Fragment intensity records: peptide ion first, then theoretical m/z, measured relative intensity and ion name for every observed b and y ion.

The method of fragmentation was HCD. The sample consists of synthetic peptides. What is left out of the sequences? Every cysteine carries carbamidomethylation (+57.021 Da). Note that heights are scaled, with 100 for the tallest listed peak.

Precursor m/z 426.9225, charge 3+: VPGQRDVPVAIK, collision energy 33
pico 147.113 intens. 58.0 y_1
pico 197.128 intens. 15.0 b_2
pico 260.197 intens. 25.0 y_2
pico 264.181 intens. 10.0 y_5 2+
pico 327.172 intens. 21.0 b_6 2+
pico 331.234 intens. 19.0 y_3
pico 376.706 intens. 3.0 b_7 2+
pico 425.233 intens. 30.0 b_8 2+
pico 430.302 intens. 3.0 y_4
pico 513.309 intens. 8.0 y_9 2+
pico 527.355 intens. 21.0 y_5
pico 541.819 intens. 66.0 y_10 2+
pico 590.346 intens. 100.0 y_11 2+
pico 626.424 intens. 2.0 y_6
pico 653.337 intens. 33.0 b_6
pico 752.405 intens. 8.0 b_7
pico 849.458 intens. 21.0 b_8

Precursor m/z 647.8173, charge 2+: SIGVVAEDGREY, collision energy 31
pico 182.081 intens. 5.0 y_1
pico 201.123 intens. 21.0 b_2
pico 258.145 intens. 25.0 b_3
pico 357.213 intens. 29.0 b_4
pico 456.282 intens. 6.0 b_5
pico 467.225 intens. 1.0 y_3
pico 469.714 intens. 2.0 y_8 2+
pico 524.246 intens. 33.0 y_4
pico 527.319 intens. 1.0 b_6
pico 639.273 intens. 24.0 y_5
pico 768.316 intens. 34.0 y_6
pico 839.353 intens. 99.0 y_7
pico 938.421 intens. 100.0 y_8
pico 1037.490 intens. 5.0 y_9
pico 1094.511 intens. 22.0 y_10

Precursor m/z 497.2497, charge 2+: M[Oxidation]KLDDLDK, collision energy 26
pico 147.113 intens. 30.0 y_1
pico 262.140 intens. 20.0 y_2
pico 276.138 intens. 26.0 b_2
pico 375.224 intens. 33.0 y_3
pico 389.222 intens. 12.0 b_3
pico 423.732 intens. 6.0 y_7 2+
pico 490.251 intens. 19.0 y_4
pico 504.249 intens. 16.0 b_4
pico 605.278 intens. 31.0 y_5
pico 619.276 intens. 29.0 b_5
pico 718.362 intens. 100.0 y_6
pico 732.360 intens. 9.0 b_6
pico 846.457 intens. 17.0 y_7
pico 847.387 intens. 26.0 b_7

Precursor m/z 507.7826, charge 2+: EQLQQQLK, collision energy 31
pico 147.113 intens. 52.0 y_1
pico 258.108 intens. 28.0 b_2
pico 260.197 intens. 31.0 y_2
pico 322.690 intens. 3.0 y_5 2+
pico 379.232 intens. 5.0 y_6 2+
pico 388.255 intens. 22.0 y_3
pico 516.314 intens. 50.0 y_4
pico 644.373 intens. 66.0 y_5
pico 757.457 intens. 100.0 y_6
pico 885.515 intens. 5.0 y_7

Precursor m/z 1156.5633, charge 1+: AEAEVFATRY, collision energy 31
pico 201.087 intens. 32.0 b_2
pico 272.124 intens. 27.0 b_3
pico 338.182 intens. 12.0 y_2
pico 401.167 intens. 71.0 b_4
pico 439.230 intens. 12.0 y_3
pico 500.235 intens. 47.0 b_5
pico 510.267 intens. 15.0 y_4
pico 647.304 intens. 27.0 b_6
pico 657.336 intens. 13.0 y_5
pico 718.341 intens. 11.0 b_7
pico 756.404 intens. 80.0 y_6
pico 819.388 intens. 5.0 b_8
pico 885.446 intens. 4.0 y_7
pico 956.484 intens. 100.0 y_8
pico 975.489 intens. 35.0 b_9
pico 1085.526 intens. 2.0 y_9

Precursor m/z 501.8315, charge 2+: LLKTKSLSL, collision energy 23
pico 132.102 intens. 7.0 y_1
pico 219.134 intens. 24.0 y_2
pico 227.175 intens. 44.0 b_2
pico 332.218 intens. 2.0 y_3
pico 355.270 intens. 6.0 b_3
pico 388.747 intens. 100.0 y_7 2+
pico 392.768 intens. 5.0 b_7 2+
pico 419.250 intens. 3.0 y_4
pico 436.284 intens. 27.0 b_8 2+
pico 445.289 intens. 57.0 y_8 2+
pico 456.318 intens. 5.0 b_4
pico 547.345 intens. 8.0 y_5
pico 584.413 intens. 4.0 b_5
pico 648.393 intens. 51.0 y_6
pico 671.445 intens. 4.0 b_6
pico 776.488 intens. 97.0 y_7
pico 784.529 intens. 15.0 b_7
pico 871.561 intens. 7.0 b_8
pico 889.572 intens. 11.0 y_8